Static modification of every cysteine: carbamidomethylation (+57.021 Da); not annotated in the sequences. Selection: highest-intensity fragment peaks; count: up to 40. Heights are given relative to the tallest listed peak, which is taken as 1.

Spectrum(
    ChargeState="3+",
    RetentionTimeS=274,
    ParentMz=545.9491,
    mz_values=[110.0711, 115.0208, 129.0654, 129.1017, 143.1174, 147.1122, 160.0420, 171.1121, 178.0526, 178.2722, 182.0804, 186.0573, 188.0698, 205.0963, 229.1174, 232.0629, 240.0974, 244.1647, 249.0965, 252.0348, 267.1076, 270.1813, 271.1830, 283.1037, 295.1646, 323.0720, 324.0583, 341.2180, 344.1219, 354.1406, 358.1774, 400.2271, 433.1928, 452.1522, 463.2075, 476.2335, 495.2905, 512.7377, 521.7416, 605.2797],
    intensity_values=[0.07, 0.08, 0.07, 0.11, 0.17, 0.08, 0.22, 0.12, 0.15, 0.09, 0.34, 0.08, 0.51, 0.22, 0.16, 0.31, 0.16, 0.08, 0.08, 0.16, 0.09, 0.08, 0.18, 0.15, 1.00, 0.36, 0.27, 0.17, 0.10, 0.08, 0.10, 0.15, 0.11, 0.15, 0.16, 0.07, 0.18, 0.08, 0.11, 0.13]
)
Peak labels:
mz,ion
147.1122,y1
244.1647,y2
341.2180,y3
171.1121,y3^2
495.2905,y5
267.1076,b2
521.7416,b9^2
129.1017,y1-18
249.0965,b2-18
463.2075,b8-18^2
512.7377,b9-18^2
110.0711,imm H
First choice: EHGHRDPNVVPGPPK (confidence 90%)
Modified residues: none
Formula: C71H110N24O21
Precursor error: -1.4 ppm
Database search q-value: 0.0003
Protein match: Coiled-coil domain-containing protein 80 (CCDC80, Q76M96)
Protein's organism: Homo sapiens
Neutral mass: 1634.825 Da
Residues whose order the peaks leave open: E1-H2, G3-V9, P11-G12

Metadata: The sample derives from Homo sapiens. The sample: material: conditioned medium; strain: follower subpopulation. The proteins had been digested by trypsin. Measured on Thermo Orbitrap Fusion Lumos Tribrid (HCD).